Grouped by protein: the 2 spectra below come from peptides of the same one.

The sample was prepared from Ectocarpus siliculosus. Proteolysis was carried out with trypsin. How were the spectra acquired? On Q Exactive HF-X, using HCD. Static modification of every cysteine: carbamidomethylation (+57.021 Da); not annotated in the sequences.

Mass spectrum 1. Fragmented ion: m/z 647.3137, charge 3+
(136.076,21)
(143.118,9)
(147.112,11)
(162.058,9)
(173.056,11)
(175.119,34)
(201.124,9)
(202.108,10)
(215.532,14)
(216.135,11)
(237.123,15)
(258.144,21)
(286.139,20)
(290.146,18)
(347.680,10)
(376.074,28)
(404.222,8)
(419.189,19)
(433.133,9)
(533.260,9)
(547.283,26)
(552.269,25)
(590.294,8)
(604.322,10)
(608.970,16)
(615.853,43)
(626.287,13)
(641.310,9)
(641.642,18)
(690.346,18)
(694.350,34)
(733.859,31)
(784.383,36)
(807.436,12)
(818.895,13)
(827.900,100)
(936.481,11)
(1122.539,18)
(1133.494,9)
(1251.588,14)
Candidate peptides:
* DGISTSKEGEELFKEDR (confidence 99%)
Interpreted peaks: 175.119 = y1 | 290.146 = y2 | 419.189 = y3 | 547.283 = y4 | 694.350 = y5 | 347.680 = y5++ | 807.436 = y6 | 404.222 = y6++ | 936.481 = y7 | 533.260 = y8++ | 1122.539 = y9 | 1251.588 = y10 | 690.346 = y11++ | 733.859 = y12++ | 784.383 = y13++ | 827.900 = y14++ | 552.269 = y14+++ | 608.970 = y16+++ | 173.056 = b2 | 286.139 = b3 | 1133.494 = b11 | 818.895 = y14-H2O++ | 258.144 = a3 | 641.310 = p-H2O+++ | 641.642 = p-NH3+++ | 201.124 = internal-IS | 216.135 = internal-SK

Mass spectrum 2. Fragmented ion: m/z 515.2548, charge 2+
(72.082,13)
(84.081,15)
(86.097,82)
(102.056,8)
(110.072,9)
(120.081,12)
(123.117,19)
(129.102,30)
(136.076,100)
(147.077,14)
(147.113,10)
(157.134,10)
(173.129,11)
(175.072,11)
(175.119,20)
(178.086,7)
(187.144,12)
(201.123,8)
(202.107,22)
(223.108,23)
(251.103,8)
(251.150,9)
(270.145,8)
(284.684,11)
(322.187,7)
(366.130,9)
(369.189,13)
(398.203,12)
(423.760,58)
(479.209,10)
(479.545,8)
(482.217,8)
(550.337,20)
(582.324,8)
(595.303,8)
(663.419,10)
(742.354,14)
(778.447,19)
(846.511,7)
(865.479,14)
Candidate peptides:
* SSLCALHIE (confidence 99%)
Interpreted peaks: 398.203 = y3 | 582.324 = y5 | 742.354 = y6 | 175.072 = b2 | 270.145 = b3-H2O | 147.077 = a2 | 322.187 = internal-ALH | 482.217 = internal-CALH | 86.097 = imm L/I | 102.056 = imm E | 110.072 = imm H
Probable co-eluting peptide: YSDIYIVR, 2+, precursor 514.77. Ions: 175.119 = y1 | 251.103 = b2 | 366.130 = b3 | 550.337 = y4 | 663.419 = y5 | 778.447 = y6 | 865.479 = y7

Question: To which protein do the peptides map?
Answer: Uncharacterized protein (Esi_0280_0017, D7FUW4).

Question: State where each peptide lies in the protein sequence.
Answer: DGISTSKEGEELFKEDR (182-198), SSLCALHIE (239-247).

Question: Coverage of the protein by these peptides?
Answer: A total of 26 of 247 residues (11%).